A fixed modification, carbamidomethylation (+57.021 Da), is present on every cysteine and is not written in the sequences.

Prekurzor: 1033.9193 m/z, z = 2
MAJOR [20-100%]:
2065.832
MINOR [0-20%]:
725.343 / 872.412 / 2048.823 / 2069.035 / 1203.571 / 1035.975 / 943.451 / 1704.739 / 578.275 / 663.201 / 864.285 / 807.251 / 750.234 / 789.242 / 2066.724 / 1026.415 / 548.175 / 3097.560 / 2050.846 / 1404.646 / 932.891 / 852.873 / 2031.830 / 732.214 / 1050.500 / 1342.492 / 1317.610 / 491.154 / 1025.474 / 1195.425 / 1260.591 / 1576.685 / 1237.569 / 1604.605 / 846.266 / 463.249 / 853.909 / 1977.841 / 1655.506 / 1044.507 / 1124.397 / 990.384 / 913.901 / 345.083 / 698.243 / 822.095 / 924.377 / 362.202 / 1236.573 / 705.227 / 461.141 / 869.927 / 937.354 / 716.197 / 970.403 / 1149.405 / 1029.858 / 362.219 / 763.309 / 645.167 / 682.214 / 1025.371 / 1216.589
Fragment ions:
mz,ion
362.202,y(3)
463.249,y(4)
578.275,y(5)
725.343,y(6)
872.412,y(7)
943.451,y(8)
1203.571,y(10)
1260.591,y(11)
1317.610,y(12)
1404.646,y(13)
1576.685,y(15)
1704.739,y(16)
852.873,y(16)(2+)
932.891,y(17)(2+)
491.154,b(4)
548.175,b(5)
663.201,b(6)
750.234,b(7)
807.251,b(8)
864.285,b(9)
1124.397,b(11)
1195.425,b(12)
1342.492,b(13)
1604.605,b(15)
924.377,y(17)-NH3(2+)
345.083,b(3)-H2O
732.214,b(7)-H2O
789.242,b(8)-H2O
846.266,b(9)-H2O
461.141,internal CQGD
What it could be:
- DSCQGDSGGPYAFFDTQSK [99%]
Mods: only the fixed ones | Calculated monoisotopic mass: 2065.8323 Da | Precursor error: -4.0 ppm | Matched intensity: 45% | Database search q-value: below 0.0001 | Neutral mass: 2065.824 Da | Order taken from the database: D1-S2, P10-Y11, Q17-K19

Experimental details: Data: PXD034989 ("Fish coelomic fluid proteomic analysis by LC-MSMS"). Protease: trypsin. Data were collected on timsTOF Pro.